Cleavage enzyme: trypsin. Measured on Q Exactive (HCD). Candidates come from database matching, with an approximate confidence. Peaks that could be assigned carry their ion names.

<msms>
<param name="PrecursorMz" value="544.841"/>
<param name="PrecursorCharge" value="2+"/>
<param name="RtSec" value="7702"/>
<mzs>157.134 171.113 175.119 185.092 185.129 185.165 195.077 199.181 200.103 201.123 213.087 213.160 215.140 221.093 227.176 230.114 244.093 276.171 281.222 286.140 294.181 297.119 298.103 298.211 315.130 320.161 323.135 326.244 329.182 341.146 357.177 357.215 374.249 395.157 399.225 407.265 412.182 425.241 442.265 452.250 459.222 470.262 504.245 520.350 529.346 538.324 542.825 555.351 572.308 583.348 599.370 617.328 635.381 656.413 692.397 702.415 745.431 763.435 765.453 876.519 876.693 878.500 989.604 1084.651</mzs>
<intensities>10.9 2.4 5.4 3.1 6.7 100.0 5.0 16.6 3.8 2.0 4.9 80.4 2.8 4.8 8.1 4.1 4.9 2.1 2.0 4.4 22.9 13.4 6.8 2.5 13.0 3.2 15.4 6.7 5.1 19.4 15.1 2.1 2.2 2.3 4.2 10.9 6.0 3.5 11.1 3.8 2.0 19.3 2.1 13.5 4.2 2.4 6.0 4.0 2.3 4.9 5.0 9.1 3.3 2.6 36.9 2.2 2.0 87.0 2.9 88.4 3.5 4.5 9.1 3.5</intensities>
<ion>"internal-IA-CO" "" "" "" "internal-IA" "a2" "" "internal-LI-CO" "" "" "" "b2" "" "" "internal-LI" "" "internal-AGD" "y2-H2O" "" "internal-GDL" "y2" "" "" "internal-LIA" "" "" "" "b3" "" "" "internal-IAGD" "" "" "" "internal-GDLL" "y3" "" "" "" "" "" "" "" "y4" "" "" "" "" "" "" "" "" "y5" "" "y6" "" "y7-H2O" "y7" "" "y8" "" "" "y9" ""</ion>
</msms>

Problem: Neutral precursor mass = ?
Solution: Evaluating 2 × (m/z − 1.00728) gives 1087.667 Da.

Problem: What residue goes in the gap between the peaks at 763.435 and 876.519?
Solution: gap=113.084; residue=leucine or isoleucine (L/I); residue mass=113.084

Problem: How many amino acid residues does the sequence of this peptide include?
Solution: 10 residues.

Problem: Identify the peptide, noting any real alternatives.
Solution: VLIAGDLLFK
Assignment confidence: confident

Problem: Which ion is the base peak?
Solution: The ion observed at m/z 185.165 is a2. It represents the first 2 residues (VL), charge 1+, minus CO.

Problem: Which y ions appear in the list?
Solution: y2, y3, y4, y5, y6, y7, y8 and y9.